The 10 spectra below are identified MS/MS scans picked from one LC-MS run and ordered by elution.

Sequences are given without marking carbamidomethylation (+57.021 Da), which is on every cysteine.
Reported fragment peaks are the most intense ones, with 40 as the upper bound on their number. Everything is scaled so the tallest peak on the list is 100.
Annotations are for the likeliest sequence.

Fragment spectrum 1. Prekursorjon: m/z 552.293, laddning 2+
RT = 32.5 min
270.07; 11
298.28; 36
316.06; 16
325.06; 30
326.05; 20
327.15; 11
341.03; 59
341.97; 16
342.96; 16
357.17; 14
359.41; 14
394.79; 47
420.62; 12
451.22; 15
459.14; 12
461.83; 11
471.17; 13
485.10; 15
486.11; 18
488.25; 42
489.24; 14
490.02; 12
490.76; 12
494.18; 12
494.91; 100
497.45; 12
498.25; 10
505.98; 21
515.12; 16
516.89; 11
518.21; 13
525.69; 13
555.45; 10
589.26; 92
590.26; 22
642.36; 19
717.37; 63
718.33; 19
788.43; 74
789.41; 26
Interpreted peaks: 518.21 y6; 589.26 y7; 717.37 y8; 359.41 y8++; 788.43 y9; 394.79 y9++; 451.22 y10++; 494.91 y11++; 316.06 b3; 590.26 y7 isotope; 718.33 y8 isotope; 789.41 y9 isotope
Likeliest peptide: DSIAKARGASAG [near certain, 99%]
Monoisotopic mass: 1102.5731 Da
Cleavages seen: 6 of 11

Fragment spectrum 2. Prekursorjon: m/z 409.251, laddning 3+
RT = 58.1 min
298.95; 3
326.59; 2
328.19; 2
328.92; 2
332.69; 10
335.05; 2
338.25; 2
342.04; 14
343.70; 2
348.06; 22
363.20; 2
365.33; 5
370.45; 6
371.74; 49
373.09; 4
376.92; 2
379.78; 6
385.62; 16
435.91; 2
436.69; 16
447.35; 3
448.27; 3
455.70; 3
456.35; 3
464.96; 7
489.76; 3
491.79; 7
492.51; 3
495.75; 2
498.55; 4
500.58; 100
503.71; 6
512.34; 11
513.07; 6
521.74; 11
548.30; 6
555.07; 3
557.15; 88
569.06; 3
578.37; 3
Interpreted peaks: 436.69 y7++; 500.58 y8++; 557.15 y9++; 371.74 y9+++; 512.34 b8++; 342.04 b8+++
Likeliest peptide: (+42.01)-ALKRINRELA [near certain, 99%]
Monoisotopic mass: 1224.7303 Da
Cleavages seen: 4 of 9

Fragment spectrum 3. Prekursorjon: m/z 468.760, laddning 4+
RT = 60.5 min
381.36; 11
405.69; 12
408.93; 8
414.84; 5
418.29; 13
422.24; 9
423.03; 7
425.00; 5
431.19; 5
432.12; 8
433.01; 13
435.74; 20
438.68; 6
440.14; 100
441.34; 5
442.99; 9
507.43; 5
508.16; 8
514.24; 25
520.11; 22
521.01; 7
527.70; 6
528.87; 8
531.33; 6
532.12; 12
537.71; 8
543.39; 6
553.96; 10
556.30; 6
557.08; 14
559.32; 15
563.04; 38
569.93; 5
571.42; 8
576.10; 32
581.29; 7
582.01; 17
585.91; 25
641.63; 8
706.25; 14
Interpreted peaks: 563.04 y14+++; 543.39 b5; 528.87 b9++
Likeliest peptide: DAKEVDRELLASRLKE [very likely, 90%]
Monoisotopic mass: 1871.0112 Da
Cleavages seen: 3 of 15

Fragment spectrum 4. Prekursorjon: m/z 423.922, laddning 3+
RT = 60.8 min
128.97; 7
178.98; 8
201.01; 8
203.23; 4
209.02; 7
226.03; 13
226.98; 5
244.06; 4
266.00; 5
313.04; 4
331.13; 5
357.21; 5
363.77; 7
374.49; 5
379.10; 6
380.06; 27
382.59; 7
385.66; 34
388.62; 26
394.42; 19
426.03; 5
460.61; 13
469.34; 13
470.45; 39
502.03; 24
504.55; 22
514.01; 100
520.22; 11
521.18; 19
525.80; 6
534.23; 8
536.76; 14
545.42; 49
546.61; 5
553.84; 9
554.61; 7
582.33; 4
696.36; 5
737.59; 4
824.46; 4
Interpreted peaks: 203.23 y2; 514.01 y9++; 385.66 y10+++; 244.06 b2; 534.23 b9++; 394.42 b10+++; 226.03 b2-H2O; 470.45 y8++ or b8++
Likeliest peptide: DKSPERLLKLA [near certain, 99%]
Monoisotopic mass: 1268.7452 Da
Cleavages seen: 4 of 10

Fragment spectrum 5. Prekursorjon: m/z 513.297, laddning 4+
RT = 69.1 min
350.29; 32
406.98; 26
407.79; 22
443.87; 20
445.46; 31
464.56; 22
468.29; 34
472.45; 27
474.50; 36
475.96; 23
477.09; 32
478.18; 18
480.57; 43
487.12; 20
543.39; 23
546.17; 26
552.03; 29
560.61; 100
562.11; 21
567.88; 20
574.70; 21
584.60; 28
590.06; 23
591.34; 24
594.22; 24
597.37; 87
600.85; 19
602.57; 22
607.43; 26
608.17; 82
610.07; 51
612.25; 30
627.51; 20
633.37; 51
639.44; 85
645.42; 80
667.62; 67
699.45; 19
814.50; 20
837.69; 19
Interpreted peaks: 472.45 y4; 560.61 b10++; 610.07 b11++; 667.62 b12++; 445.46 b12+++; 474.50 b13+++; 645.42 b18+++; 699.45 y7-H2O; 814.50 y8-H2O; 591.34 b5-NH3; 837.69 b16-H2O++
Likeliest peptide: DKHVKQLQAAVDSGTLKIV [near certain, 99%]
Monoisotopic mass: 2049.1582 Da
Cleavages seen: 6 of 18

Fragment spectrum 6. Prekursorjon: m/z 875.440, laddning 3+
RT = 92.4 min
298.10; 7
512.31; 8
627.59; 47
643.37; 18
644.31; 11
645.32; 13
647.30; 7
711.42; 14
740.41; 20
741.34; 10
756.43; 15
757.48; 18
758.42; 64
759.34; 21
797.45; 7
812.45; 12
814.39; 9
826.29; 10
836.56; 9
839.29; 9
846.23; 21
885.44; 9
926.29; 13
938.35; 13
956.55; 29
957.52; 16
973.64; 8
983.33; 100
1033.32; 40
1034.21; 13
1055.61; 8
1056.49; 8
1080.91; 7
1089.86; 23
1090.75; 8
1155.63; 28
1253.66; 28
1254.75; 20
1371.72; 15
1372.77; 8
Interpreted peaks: 512.31 y4; 643.37 y5; 756.43 y6; 885.44 y7; 956.55 y8; 1055.61 y9; 1253.66 y11; 627.59 y11++; 1033.32 y18++; 1089.86 y19++; 758.42 b7; 1371.72 b12; 757.48 b20+++; 973.64 y17-H2O++; 298.10 b3-H2O; 759.34 b7 isotope; 957.52 y8 isotope; 1254.75 y11 isotope; 1372.77 b12 isotope
Likeliest peptide: DSIMLTPLKEQDPTVAEIMRHEA [near certain, 99%]
Monoisotopic mass: 2623.2986 Da
Cleavages seen: 11 of 22

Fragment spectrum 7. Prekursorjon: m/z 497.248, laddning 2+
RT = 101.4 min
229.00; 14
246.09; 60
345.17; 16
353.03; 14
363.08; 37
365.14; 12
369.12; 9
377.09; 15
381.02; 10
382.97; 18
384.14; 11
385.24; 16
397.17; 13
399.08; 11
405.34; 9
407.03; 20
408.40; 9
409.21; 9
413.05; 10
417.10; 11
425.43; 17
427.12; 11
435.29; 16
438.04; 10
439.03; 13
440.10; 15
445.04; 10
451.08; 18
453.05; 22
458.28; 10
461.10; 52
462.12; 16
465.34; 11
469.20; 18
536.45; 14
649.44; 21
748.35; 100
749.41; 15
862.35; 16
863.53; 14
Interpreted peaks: 246.09 y2; 345.17 y3; 458.28 y4; 749.41 y6; 748.35 b6; 862.35 b7
Likeliest peptide: DEYQLVNI [very likely, 90%]; else DGTDFLVNL [long shot, 5%]
More than one sequence is compatible with the scan.
Monoisotopic mass: 992.4815 Da
Cleavages seen: 5 of 7

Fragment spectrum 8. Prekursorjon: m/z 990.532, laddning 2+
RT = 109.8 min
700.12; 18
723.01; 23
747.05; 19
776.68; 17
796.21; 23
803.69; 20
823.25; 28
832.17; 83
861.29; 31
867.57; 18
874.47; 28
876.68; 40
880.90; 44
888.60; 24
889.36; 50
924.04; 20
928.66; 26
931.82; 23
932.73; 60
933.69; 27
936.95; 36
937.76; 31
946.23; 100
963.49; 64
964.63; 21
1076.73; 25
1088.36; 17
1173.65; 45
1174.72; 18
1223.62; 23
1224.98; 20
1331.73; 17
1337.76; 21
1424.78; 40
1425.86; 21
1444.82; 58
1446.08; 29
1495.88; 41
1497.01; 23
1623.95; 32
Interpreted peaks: 963.49 y9; 1076.73 y10; 1223.62 y11; 1337.76 y12; 1424.78 y13; 1495.88 y14; 1623.95 y15; 876.68 y16++; 1173.65 b10; 1331.73 b12; 1444.82 b13; 723.01 b13++; 861.29 b15++; 946.23 b17++; 803.69 y15-H2O++; 867.57 y16-H2O++; 924.04 y17-H2O++; 964.63 y9 isotope; 1174.72 b10 isotope; 1425.86 y13 isotope; 1497.01 y14 isotope
Likeliest peptide: DIKQASNFLRGTIFEGLA [near certain, 99%]
Monoisotopic mass: 1979.0476 Da
Cleavages seen: 13 of 17

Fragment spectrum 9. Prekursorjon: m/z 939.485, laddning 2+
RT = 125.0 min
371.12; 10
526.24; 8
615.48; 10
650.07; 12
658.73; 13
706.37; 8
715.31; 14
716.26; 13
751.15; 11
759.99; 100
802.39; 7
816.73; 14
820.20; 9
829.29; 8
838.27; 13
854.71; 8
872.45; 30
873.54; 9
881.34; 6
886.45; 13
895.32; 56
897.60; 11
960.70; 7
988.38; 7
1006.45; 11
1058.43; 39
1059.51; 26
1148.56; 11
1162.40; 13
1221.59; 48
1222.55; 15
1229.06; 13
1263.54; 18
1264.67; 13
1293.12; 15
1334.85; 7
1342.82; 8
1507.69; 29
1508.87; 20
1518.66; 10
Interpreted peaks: 371.12 y4; 615.48 y6; 872.45 y8; 1058.43 y9; 1221.59 y10; 1334.85 y11; 1518.66 y13; 759.99 y13++; 816.73 y14++; 820.20 b7; 1006.45 b8; 1162.40 b9; 1263.54 b10; 1507.69 b12; 895.32 b15++; 526.24 b5-H2O; 802.39 b7-H2O; 988.38 b8-H2O; 873.54 y8 isotope; 1059.51 y9 isotope; 1222.55 y10 isotope; 1264.67 b10 isotope; 1508.87 b12 isotope
Likeliest peptide: DMLPSIYWRTPFPALA [near certain, 99%]
Monoisotopic mass: 1876.9546 Da
Cleavages seen: 10 of 15

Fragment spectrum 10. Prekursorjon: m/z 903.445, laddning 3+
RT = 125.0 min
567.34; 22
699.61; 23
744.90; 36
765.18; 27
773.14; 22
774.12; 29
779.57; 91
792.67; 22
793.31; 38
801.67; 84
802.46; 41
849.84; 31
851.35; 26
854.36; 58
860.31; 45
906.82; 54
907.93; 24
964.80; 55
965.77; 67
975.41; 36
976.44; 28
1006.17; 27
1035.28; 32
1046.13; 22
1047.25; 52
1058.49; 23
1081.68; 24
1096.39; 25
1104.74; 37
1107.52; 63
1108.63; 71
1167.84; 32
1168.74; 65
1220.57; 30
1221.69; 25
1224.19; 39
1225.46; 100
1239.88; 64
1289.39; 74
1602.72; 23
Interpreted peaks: 699.61 y6; 1107.52 y10; 1220.57 y11; 1058.49 b8; 744.90 b12++; 801.67 b13++; 849.84 b14++; 906.82 b15++; 1221.69 y11 isotope
Likeliest peptide: DIFFNNCFKNGMLPIPTPIEQVN [very likely, 90%]
Monoisotopic mass: 2707.3138 Da
Cleavages seen: 6 of 22

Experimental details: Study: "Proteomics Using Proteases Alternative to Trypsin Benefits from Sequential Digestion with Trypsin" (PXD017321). Organism of origin: Schizosaccharomyces pombe OY26. Fragment spectra were generated by CID and measured on LTQ Orbitrap Elite. Fragments were measured at unit resolution, so match them within 0.5 m/z.